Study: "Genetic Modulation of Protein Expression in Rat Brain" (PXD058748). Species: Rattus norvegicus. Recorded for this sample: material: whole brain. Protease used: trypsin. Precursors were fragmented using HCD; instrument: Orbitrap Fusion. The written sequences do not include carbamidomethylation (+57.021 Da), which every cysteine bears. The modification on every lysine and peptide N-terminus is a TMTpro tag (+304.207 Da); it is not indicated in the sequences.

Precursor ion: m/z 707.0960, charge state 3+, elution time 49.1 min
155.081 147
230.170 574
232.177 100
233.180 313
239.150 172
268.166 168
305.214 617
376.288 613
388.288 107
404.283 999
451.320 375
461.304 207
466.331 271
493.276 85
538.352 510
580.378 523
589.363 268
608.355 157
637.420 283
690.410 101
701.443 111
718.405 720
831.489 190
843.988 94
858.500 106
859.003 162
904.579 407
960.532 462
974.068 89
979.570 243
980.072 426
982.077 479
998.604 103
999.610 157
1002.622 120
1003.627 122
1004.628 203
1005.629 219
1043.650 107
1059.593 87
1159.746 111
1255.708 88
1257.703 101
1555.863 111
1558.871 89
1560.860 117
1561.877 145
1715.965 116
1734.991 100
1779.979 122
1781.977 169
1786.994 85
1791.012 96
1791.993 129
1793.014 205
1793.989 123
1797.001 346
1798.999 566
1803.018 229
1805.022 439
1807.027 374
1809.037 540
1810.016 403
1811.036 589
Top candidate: VGQEIEVRPGIVSK, probability 0.99
Modifications: only the fixed ones
Elemental formula: C82[13C]14H165N21[15N]4O27
Explained intensity: 44%
Cleavages seen: 11 of 13
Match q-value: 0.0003
Residues the ladder does not order: P9-I11
Assigned peaks:
155.081 147 unassigned
230.170 574 unassigned
232.177 100 unassigned
233.180 313 unassigned
239.150 172 unassigned
268.166 168 PGI internal
305.214 617 tag ion
376.288 613 a1
388.288 107 unassigned
404.283 999 b1
451.320 375 y1
461.304 207 b2
466.331 271 unassigned
493.276 85 unassigned
538.352 510 y2
580.378 523 y8^2+
589.363 268 b3
608.355 157 b8^2+
637.420 283 y3
690.410 101 a4
701.443 111 y10^2+
718.405 720 b4
831.489 190 b5
843.988 94 unassigned
858.500 106 y13^2+
859.003 162 y13^2+ isotope
904.579 407 y6
960.532 462 b6
974.068 89 unassigned
979.570 243 unassigned
980.072 426 unassigned
982.077 479 unassigned
998.604 103 unassigned
999.610 157 unassigned
1002.622 120 unassigned
1003.627 122 unassigned
1004.628 203 unassigned
1005.629 219 unassigned
1043.650 107 y7-NH3
1059.593 87 b7
1159.746 111 y8
1255.708 88 unassigned
1257.703 101 unassigned
1555.863 111 unassigned
1558.871 89 unassigned
1560.860 117 unassigned
1561.877 145 unassigned
1715.965 116 unassigned
1734.991 100 unassigned
1779.979 122 unassigned
1781.977 169 unassigned
1786.994 85 unassigned
1791.012 96 unassigned
1791.993 129 unassigned
1793.014 205 unassigned
1793.989 123 unassigned
1797.001 346 unassigned
1798.999 566 unassigned
1803.018 229 unassigned
1805.022 439 unassigned
1807.027 374 unassigned
1809.037 540 unassigned
1810.016 403 unassigned
1811.036 589 unassigned